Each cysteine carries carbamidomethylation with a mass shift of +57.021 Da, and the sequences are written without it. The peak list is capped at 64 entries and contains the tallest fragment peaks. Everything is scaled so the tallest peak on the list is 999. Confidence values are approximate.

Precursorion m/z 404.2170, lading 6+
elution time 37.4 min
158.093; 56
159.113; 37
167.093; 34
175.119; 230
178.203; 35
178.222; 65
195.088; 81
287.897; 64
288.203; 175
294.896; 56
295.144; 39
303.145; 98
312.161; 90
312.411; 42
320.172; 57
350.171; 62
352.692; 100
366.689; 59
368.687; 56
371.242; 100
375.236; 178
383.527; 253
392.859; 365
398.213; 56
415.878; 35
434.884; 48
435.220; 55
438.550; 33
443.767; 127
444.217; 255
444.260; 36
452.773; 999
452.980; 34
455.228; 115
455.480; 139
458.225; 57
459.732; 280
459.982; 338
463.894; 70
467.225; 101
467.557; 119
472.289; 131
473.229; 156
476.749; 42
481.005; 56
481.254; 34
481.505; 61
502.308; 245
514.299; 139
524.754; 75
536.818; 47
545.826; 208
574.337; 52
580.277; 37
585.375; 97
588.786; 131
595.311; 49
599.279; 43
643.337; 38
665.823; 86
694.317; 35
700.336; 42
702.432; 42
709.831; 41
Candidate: GHRPFHCRQPGSVYRLPSLR
Reliability: 99%
Close rivals: none found
PTMs: only the fixed ones
Calculated monoisotopic mass: 2419.2556 Da
Matched intensity: 59%
Cleavages seen: 15 of 19
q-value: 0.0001
Neutral mass: 2419.258 Da
Matched peaks:
158.093; 56 y1-NH3
159.113; 37 ?
167.093; 34 a2
175.119; 230 y1
178.203; 35 ?
178.222; 65 ?
195.088; 81 b2
287.897; 64 ?
288.203; 175 y2
294.896; 56 ?
295.144; 39 ?
303.145; 98 ?
312.161; 90 ?
312.411; 42 ?
320.172; 57 internal-YR
350.171; 62 b8+++
352.692; 100 ?
366.689; 59 b6++
368.687; 56 ?
371.242; 100 y6++
375.236; 178 y3
383.527; 253 ?
392.859; 365 b9+++
398.213; 56 ?
415.878; 35 ?
434.884; 48 ?
435.220; 55 ?
438.550; 33 ?
443.767; 127 y7-H2O++
444.217; 255 b11+++
444.260; 36 y7-NH3++
452.773; 999 y7++
452.980; 34 ?
455.228; 115 ?
455.480; 139 ?
458.225; 57 ?
459.732; 280 ?
459.982; 338 ?
463.894; 70 ?
467.225; 101 ?
467.557; 119 ?
472.289; 131 y4
473.229; 156 b12+++
476.749; 42 ?
481.005; 56 ?
481.254; 34 ?
481.505; 61 ?
502.308; 245 y8++
514.299; 139 ?
524.754; 75 b8++
536.818; 47 y9-H2O++
545.826; 208 y9++
574.337; 52 y10++
580.277; 37 b9-NH3++
585.375; 97 y5
588.786; 131 b9++
595.311; 49 b5
599.279; 43 ?
643.337; 38 ?
665.823; 86 b11++
694.317; 35 ?
700.336; 42 b12-H2O++
702.432; 42 ?
709.831; 41 ?

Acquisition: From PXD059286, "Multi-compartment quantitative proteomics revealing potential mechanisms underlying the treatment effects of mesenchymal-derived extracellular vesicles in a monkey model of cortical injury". The sample is from Macaca mulatta. Conditions of this sample: material: depleted plasma; health: cortical injury of primary motor cortex; time: 14 days after injury (before second infusion). Cleaved with trypsin. Spectra were recorded on Orbitrap Fusion Lumos using HCD fragmentation.